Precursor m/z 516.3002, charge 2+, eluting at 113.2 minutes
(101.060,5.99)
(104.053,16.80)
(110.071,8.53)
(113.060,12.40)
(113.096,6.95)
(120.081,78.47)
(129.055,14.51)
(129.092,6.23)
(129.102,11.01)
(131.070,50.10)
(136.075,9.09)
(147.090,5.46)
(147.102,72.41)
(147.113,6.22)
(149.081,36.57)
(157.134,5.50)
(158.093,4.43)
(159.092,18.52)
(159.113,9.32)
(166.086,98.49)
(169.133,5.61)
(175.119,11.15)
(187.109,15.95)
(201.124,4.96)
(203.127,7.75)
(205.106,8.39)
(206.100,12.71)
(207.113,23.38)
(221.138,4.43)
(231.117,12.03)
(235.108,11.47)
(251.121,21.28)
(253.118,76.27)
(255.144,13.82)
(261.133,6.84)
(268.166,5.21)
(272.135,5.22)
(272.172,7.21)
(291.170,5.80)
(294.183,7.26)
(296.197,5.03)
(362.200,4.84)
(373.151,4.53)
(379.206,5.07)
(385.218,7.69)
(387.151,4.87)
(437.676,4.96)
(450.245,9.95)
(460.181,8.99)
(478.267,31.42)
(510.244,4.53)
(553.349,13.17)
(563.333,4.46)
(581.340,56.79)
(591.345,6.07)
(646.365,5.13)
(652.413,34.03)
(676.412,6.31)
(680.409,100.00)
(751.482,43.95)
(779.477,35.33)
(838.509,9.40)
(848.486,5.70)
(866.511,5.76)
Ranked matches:
- DRLPVVVSF	almost certain, 99%
Molecular formula: C48H78N12O13 | Monoisotopic mass: 1030.5811 Da | Precursor error: +4.6 ppm | Backbone bonds with an ion: 6 of 8 | Precursor neutral mass: 1030.586 Da | Specificity: one end was not made by the enzyme | Stretches of unproven order: D1-R2, P4-V5
What each peak is:
F immonium	120.081
int. VS-CO	159.113
y1	166.086
int. VS	187.109
y2-H2O	235.108
y2	253.118
b2	272.135
b5(2+)	291.170
int. PVV	296.197
b3	385.218
a5	553.349
b5-H2O	563.333
b5	581.340
a6	652.413
b6	680.409
a7	751.482
b7	779.477
a8	838.509
b8	866.511

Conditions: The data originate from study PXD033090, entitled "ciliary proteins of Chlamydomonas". The biological material was derived from Chlamydomonas reinhardtii. Experimental condition: strain: 21gr (CC-1690, mt+); genotype: wild type; material: cilia. Digestion: trypsin. Instrument = Q Exactive HF; fragmentation = HCD.